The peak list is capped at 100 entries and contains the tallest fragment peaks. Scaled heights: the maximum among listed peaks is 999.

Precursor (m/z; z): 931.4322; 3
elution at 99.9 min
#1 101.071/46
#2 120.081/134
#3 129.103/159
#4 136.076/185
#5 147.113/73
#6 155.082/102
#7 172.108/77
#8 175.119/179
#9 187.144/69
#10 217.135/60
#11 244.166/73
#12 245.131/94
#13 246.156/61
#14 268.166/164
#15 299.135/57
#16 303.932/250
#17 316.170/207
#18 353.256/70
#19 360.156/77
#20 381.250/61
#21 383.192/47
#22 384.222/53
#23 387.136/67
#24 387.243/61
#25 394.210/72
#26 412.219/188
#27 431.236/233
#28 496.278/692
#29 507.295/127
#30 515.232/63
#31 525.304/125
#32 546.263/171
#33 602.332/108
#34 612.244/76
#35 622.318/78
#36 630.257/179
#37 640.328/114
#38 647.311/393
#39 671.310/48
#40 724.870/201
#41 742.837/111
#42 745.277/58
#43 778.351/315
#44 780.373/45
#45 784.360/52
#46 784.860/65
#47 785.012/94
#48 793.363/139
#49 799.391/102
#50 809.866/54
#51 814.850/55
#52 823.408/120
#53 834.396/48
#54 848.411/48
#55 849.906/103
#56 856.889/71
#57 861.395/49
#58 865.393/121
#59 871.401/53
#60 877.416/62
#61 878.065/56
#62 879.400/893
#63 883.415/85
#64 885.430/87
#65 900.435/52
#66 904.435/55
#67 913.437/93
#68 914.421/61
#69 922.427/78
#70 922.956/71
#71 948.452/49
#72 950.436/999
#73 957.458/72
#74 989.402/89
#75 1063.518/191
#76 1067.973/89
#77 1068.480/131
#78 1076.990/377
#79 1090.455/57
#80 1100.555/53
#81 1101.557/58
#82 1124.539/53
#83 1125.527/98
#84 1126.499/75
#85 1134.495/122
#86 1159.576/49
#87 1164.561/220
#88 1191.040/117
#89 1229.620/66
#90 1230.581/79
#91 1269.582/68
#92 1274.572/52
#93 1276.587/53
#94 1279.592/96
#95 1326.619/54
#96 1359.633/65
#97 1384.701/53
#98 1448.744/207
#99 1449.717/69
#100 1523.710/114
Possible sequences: {"GSPGLLDPC[Carbamidomethyl]EKDPFDTLATMTDQQR": "very high"}
Modifications: carbamidomethylation on C9; Explained intensity: 60%; Backbone bonds with an ion: 17 of 24; Source protein: Zinc finger RNA-binding protein (Zfr, O88532); Protein positions: 983-1007; Species: Mus musculus
Fragment ions:
101.071	immonium Q
120.081	immonium F
155.082	PG internal
175.119	y1
268.166	PGL internal
299.135	b4
360.156	DPF internal
381.250	PGLL internal
384.222	a5
387.136	PC[Carbamidomethyl]E internal
394.210	b5-H2O
412.219	b5
431.236	y3
496.278	PGLLD internal
507.295	b6-H2O
525.304	b6
546.263	y4
622.318	b7-H2O
630.257	PC[Carbamidomethyl]EKD internal
640.328	b7
647.311	y5
778.351	y6
861.395	y7-H2O
865.393	b16++
879.400	y7
883.415	y23+++
948.452	y16++
950.436	y8
957.458	b18++
1063.518	y9
1067.973	y18-H2O++
1068.480	y18-NH3++
1076.990	y18++
1134.495	y19++
1164.561	y10
1191.040	y20++
1269.582	b12
1279.592	y11
1359.633	y24-NH3++
1523.710	y13

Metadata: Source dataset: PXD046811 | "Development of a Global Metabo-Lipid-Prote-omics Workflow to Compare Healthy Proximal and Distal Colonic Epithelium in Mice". Source organism: Mus musculus. Sample conditions: genotype: wild type; health: healthy. Proteolysis was carried out with trypsin. MS2 spectra: HCD, acquired on Q Exactive HF-X.